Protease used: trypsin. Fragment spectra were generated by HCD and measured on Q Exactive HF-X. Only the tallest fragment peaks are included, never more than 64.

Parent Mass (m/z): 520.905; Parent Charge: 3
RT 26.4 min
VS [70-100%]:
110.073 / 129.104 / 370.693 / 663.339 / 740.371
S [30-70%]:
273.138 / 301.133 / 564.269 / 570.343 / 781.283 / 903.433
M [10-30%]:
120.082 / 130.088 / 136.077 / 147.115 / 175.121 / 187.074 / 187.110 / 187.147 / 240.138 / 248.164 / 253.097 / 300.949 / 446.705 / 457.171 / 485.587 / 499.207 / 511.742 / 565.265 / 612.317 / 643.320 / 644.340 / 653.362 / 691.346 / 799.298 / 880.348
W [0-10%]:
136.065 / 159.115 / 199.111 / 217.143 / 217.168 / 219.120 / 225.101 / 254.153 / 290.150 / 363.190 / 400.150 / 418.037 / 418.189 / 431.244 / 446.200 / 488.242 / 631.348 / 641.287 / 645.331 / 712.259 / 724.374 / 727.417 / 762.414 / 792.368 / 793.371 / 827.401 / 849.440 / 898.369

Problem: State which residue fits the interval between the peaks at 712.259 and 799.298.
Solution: Observed 87.039, residue mass 87.032, matched to serine (S).

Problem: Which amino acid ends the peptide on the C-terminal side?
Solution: K, that is, lysine.

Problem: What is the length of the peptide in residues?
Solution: Residues: 14.

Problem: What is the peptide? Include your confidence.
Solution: N(deam)HENTDSVVSNDTK
Reliability: probable

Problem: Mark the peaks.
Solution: H immonium = 110.07, y1-H2O = 129.10, y1-NH3 = 130.09, y1 = 147.12, a2 = 225.10, y2 = 248.16, b2 = 253.10, y3 = 363.19, b7++ = 400.15, y5 = 564.27, y6-H2O = 645.33, y6 = 663.34, b6 = 712.26, y7 = 762.41, b7-H2O = 781.28, b7 = 799.30, y8 = 849.44, b8-H2O = 880.35, b8 = 898.37

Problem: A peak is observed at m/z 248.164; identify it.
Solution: mz=248.164; ion=y2; description=the last 2 residues (TK), charge 1+

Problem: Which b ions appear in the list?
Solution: b2, b6, b7 and b8.